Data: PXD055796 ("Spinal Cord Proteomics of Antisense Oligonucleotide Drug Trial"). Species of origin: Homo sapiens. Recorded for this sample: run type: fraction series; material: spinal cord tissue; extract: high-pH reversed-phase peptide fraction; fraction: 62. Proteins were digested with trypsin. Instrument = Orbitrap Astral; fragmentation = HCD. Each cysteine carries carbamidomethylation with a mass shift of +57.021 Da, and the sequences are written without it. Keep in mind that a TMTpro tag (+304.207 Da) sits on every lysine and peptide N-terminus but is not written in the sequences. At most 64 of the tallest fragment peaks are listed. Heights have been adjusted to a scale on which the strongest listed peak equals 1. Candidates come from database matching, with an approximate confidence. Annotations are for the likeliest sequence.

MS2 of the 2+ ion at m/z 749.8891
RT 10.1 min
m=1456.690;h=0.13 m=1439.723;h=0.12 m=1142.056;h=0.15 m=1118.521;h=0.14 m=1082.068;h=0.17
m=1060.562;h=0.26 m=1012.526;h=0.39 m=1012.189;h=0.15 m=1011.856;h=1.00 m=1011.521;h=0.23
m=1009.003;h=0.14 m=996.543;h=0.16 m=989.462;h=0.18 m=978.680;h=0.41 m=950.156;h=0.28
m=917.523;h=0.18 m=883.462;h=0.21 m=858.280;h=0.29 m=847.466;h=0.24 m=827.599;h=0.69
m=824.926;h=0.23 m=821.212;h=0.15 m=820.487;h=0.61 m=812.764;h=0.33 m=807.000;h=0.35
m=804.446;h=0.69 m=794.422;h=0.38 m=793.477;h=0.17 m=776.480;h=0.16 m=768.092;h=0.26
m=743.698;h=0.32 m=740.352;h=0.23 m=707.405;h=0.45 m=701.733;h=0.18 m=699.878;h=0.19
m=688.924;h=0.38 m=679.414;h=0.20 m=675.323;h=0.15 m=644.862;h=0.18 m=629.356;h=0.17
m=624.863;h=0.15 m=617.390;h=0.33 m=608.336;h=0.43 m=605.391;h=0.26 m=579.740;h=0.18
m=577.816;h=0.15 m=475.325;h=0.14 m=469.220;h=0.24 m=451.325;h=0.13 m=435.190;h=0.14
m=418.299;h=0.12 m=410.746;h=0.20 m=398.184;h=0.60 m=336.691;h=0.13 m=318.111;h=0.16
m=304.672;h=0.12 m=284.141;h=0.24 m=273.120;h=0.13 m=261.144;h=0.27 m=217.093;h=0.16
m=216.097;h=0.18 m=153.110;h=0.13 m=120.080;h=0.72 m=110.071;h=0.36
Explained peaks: 435.19 y5+; 418.30 b1+ +L; 804.45 b4+ +EQE; 917.52 b5+ +L; 216.10 y2-H2O+; 273.12 y3-H2O+; 120.08 imm F
What it could be:
1. LEQELFSGGNT (prob. 50%)